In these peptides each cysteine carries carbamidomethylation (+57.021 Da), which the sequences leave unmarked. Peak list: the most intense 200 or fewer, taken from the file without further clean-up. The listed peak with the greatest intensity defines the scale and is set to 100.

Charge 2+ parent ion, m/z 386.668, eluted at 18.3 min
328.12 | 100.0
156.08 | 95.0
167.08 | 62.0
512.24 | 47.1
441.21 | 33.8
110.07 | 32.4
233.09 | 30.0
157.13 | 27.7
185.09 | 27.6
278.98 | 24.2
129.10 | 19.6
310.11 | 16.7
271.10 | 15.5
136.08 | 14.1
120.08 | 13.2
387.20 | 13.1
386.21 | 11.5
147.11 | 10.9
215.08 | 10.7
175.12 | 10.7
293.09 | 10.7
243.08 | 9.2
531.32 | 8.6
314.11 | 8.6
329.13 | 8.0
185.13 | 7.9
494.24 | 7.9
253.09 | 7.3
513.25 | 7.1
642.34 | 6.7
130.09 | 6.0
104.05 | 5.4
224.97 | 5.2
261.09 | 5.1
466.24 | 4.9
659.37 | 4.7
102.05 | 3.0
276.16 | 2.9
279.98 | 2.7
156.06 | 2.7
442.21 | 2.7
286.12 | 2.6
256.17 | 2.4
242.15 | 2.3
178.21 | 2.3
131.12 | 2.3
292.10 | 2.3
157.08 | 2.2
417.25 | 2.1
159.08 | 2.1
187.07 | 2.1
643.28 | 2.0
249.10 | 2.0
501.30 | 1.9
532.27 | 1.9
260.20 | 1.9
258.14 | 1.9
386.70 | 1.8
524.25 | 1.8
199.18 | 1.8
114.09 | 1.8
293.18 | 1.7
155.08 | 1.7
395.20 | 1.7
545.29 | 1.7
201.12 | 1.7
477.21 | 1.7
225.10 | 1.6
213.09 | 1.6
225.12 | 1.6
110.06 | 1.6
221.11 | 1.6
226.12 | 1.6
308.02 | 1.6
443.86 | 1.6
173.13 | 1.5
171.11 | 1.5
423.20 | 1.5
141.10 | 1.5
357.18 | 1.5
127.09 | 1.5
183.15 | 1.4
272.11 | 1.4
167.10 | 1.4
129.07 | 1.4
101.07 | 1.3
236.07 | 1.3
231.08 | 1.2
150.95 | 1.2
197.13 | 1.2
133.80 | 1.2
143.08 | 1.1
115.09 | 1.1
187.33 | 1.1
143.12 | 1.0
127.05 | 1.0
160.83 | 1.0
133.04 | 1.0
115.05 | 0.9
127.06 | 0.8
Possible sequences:
1. EMAIGDH (prob. 99%)
Monoisotopic mass: 771.3221 Da | Matched intensity: 58% | Bond coverage: 6 of 6 | Neutral mass: 771.321 Da | Order not fixed by the main ion series: none
Assigned peaks: y3+ (328.12); y1+ (156.08); y5+ (512.24); y4+ (441.21); imm(H) (110.07); a2+ (233.09); internal-AI-CO (157.13); y3-H2O+ (310.11); y2+ (271.10); b2-H2O+ (243.08); b3-H2O+ (314.11); y3+ iso1 (329.13); internal-AI (185.13); y5-H2O+ (494.24); y2-H2O+ (253.09); y5+ iso1 (513.25); imm(M) (104.05); b2+ (261.09); a1+ (102.05); y4+ iso1 (442.21); internal-AIG (242.15); y1+ iso1 (157.08); y6+ (643.28); y4++ (221.11); internal-IG (171.11); y4-H2O+ (423.20); internal-AIGD (357.18); y2+ iso1 (272.11); internal-IG-CO (143.12)

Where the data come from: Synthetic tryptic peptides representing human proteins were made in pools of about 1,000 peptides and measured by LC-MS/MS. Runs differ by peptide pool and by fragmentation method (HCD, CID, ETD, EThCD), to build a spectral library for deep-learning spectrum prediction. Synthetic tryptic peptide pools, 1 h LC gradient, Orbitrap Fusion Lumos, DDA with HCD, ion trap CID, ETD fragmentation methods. Sample conditions: run type: standard; material: synthetic tryptic peptide pool. Peptide fragmentation: HCD. These are synthetic peptides, not a digest.